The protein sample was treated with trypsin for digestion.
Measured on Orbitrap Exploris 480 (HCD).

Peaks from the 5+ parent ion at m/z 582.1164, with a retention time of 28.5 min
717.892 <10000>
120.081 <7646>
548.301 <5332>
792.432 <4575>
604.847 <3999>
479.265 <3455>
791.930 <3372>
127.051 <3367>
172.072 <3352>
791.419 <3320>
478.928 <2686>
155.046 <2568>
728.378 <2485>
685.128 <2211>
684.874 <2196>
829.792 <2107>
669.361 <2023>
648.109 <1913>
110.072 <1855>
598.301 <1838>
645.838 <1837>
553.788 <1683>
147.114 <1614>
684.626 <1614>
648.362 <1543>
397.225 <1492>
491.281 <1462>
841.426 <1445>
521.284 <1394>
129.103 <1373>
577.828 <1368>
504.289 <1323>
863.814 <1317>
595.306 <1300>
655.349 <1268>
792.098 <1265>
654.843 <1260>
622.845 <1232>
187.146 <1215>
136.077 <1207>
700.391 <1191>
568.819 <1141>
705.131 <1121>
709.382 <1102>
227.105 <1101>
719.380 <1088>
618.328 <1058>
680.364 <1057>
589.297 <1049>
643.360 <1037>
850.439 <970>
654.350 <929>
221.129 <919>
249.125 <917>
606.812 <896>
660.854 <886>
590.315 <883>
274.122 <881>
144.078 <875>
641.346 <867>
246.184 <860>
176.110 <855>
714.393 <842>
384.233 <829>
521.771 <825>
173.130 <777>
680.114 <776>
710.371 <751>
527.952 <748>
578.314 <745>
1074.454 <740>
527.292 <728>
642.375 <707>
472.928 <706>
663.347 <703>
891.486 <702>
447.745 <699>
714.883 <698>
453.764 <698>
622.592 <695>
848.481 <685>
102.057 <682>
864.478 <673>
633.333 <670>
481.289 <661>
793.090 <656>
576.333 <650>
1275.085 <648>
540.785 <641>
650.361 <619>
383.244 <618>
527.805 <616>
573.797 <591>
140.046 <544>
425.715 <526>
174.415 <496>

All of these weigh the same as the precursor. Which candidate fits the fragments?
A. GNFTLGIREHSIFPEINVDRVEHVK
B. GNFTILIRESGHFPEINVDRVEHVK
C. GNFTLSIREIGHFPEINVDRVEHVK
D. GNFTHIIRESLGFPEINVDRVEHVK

A. Tally of matched b and y ions: 18 for A, 16 for B, 16 for C and 15 for D.

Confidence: high, 99%
Ions assigned:
mz,ion
102.06,E immonium
110.07,H immonium
120.08,F immonium
129.10,y1-H2O
144.08,a2
147.11,y1
155.05,b2-NH3
172.07,b2
221.13,int(FT-CO)
227.11,int(PE)
246.18,y2
249.13,int(FT)
383.24,y3
384.23,y6++
478.93,y12+++
479.27,y12+++ isotope
491.28,y8++
527.95,y13+++
548.30,y9++
598.30,b11-NH3++
604.85,y10++
606.81,b11++
654.35,b12-H2O++
654.84,b12-NH3++
655.35,b12-NH3++ isotope
660.85,y11-NH3++
663.35,b12++
669.36,y11++
709.38,y12-NH3++
717.89,y12++
728.38,b13-NH3++
791.42,y13++
792.10,y20+++
829.79,y21+++
841.43,b15-NH3++
864.48,y7-H2O
891.49,y15++